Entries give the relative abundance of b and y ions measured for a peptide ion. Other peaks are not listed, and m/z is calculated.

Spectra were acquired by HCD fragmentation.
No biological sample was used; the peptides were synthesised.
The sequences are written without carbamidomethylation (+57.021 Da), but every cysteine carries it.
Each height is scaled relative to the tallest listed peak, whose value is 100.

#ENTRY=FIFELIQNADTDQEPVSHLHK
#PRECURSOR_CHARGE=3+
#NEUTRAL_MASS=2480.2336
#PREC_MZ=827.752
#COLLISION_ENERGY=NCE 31
147.113 : 22 = y1;
261.160 : 100 = b2;
284.172 : 25 = y2;
397.256 : 10 = y3;
408.228 : 18 = b3;
409.238 : 22 = y7(2+);
534.315 : 20 = y4;
537.271 : 34 = b4;
621.347 : 30 = y5;
645.826 : 6 = y11(2+);
650.355 : 19 = b5;
703.339 : 6 = y12(2+);
795.879 : 23 = y14(2+);
817.468 : 83 = y7;
859.908 : 21 = y15(2+);
916.450 : 41 = y16(2+);
946.510 : 16 = y8;
972.992 : 17 = y17(2+);
1037.514 : 19 = y18(2+);
1074.569 : 16 = y9;
1111.048 : 27 = y19(2+);
1189.596 : 12 = y10;
1290.644 : 11 = y11;
1405.671 : 17 = y12;
1407.679 : 6 = b12;
1476.708 : 5 = y13

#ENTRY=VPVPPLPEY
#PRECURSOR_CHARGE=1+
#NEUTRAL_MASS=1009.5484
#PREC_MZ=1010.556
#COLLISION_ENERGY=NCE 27
197.128 : 3 = b2;
393.250 : 4 = b4;
408.177 : 6 = y3;
603.386 : 19 = b6;
618.313 : 2 = y5;
715.366 : 100 = y6;
814.435 : 2 = y7;
829.482 : 2 = b8;
911.487 : 2 = y8

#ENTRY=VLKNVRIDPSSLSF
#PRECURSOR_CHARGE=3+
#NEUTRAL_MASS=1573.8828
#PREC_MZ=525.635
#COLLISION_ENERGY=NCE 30
166.086 : 100 = y1;
213.160 : 10 = b2;
253.118 : 68 = y2;
469.793 : 12 = b8(2+);
518.319 : 2 = b9(2+);
561.835 : 10 = b10(2+);
605.351 : 44 = b11(2+);
661.893 : 21 = b12(2+);
705.409 : 18 = b13(2+);
710.467 : 2 = b6;
823.551 : 1 = b7;
938.578 : 15 = b8;
1209.695 : 8 = b11

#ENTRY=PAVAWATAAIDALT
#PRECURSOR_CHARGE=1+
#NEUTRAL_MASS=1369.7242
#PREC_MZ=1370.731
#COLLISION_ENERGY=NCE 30
169.097 : 35 = b2;
268.166 : 69 = b3;
339.203 : 100 = b4;
525.282 : 66 = b5;
596.319 : 90 = b6;
697.367 : 31 = b7;
768.404 : 41 = b8;
839.441 : 54 = b9;
952.525 : 12 = b10;
1067.552 : 15 = b11;
1138.589 : 11 = b12;
1251.673 : 4 = b13

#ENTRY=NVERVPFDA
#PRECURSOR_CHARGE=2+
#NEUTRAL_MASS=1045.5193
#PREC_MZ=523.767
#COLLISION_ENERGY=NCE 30
205.082 : 44 = y2;
214.119 : 29 = b2;
299.669 : 5 = b5(2+);
343.161 : 3 = b3;
348.195 : 9 = b6(2+);
352.150 : 5 = y3;
449.203 : 34 = y4;
499.262 : 21 = b4;
548.271 : 4 = y5;
598.331 : 50 = b5;
704.373 : 21 = y6;
833.415 : 100 = y7;
842.452 : 37 = b7;
932.484 : 13 = y8;
957.479 : 13 = b8

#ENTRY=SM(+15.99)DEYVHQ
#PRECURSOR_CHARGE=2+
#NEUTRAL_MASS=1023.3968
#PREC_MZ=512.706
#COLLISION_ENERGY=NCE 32
147.076 : 28 = y1;
235.075 : 28 = b2;
284.135 : 100 = y2;
350.102 : 13 = b3;
383.204 : 19 = y3;
439.671 : 2 = b7(2+);
469.190 : 6 = y7(2+);
479.144 : 7 = b4;
546.267 : 21 = y4;
675.310 : 18 = y5;
790.337 : 69 = y6

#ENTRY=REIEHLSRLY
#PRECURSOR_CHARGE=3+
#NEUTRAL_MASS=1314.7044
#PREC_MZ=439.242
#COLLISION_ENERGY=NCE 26
182.081 : 13 = y1;
286.151 : 4 = b2;
295.165 : 2 = y2;
326.195 : 5 = y5(2+);
333.172 : 92 = b5(2+);
389.714 : 17 = b6(2+);
394.724 : 24 = y6(2+);
399.235 : 13 = b3;
433.230 : 36 = b7(2+);
451.266 : 4 = y3;
459.246 : 1 = y7(2+);
511.281 : 5 = b8(2+);
515.788 : 3 = y8(2+);
528.278 : 90 = b4;
538.298 : 100 = y4;
567.823 : 4 = b9(2+);
580.309 : 2 = y9(2+);
651.382 : 94 = y5;
665.337 : 39 = b5;
788.441 : 10 = y6

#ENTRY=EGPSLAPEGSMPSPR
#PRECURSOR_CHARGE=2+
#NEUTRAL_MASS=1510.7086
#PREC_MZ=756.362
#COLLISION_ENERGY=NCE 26
272.172 : 2 = y2;
371.156 : 3 = b4;
456.257 : 11 = y4;
479.227 : 4 = y9(2+);
484.240 : 7 = b5;
514.745 : 2 = y10(2+);
555.277 : 15 = b6;
587.297 : 2 = y5;
663.330 : 8 = y13(2+);
674.329 : 2 = y6;
691.840 : 1 = y14(2+);
731.350 : 7 = y7;
860.393 : 2 = y8;
957.446 : 100 = y9;
1028.483 : 41 = y10;
1141.567 : 5 = y11;
1228.599 : 2 = y12

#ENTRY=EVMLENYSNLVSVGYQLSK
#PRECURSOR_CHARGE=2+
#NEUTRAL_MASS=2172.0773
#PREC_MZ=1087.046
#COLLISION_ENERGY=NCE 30
147.113 : 7 = y1;
229.118 : 55 = b2;
234.145 : 24 = y2;
347.229 : 24 = y3;
360.159 : 47 = b3;
473.243 : 10 = b4;
475.287 : 23 = y4;
602.285 : 7 = b5;
638.351 : 11 = y5;
695.372 : 89 = y6;
716.328 : 6 = b6;
794.441 : 25 = y7;
879.392 : 7 = b7;
881.473 : 100 = y8;
966.424 : 3 = b8;
980.541 : 38 = y9;
1093.625 : 15 = y10;
1193.551 : 11 = b10;
1207.668 : 18 = y11;
1294.700 : 41 = y12;
1457.763 : 14 = y13;
1571.806 : 13 = y14;
1700.849 : 9 = y15

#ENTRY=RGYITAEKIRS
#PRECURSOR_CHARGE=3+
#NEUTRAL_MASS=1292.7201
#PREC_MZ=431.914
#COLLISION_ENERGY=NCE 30
106.050 : 2 = y1;
252.169 : 15 = y4(2+);
262.151 : 15 = y2;
296.166 : 13 = b5(2+);
316.690 : 9 = y5(2+);
352.208 : 24 = y6(2+);
375.235 : 72 = y3;
377.193 : 93 = b3;
402.732 : 24 = y7(2+);
490.277 : 100 = b4;
503.330 : 83 = y4;
591.325 : 43 = b5;
632.373 : 83 = y5;
662.362 : 37 = b6;
703.410 : 67 = y6;
791.405 : 22 = b7;
804.457 : 26 = y7

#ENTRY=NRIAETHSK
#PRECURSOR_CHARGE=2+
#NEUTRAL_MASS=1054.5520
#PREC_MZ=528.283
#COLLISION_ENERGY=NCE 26
147.113 : 30 = y1;
234.145 : 80 = y2;
271.151 : 6 = b2;
371.204 : 12 = y3;
384.235 : 6 = b3;
411.714 : 45 = b7(2+);
455.230 : 100 = b8(2+);
472.251 : 44 = y4;
584.315 : 45 = b5;
685.363 : 35 = b6;
785.415 : 14 = y7;
822.422 : 85 = b7;
909.454 : 25 = b8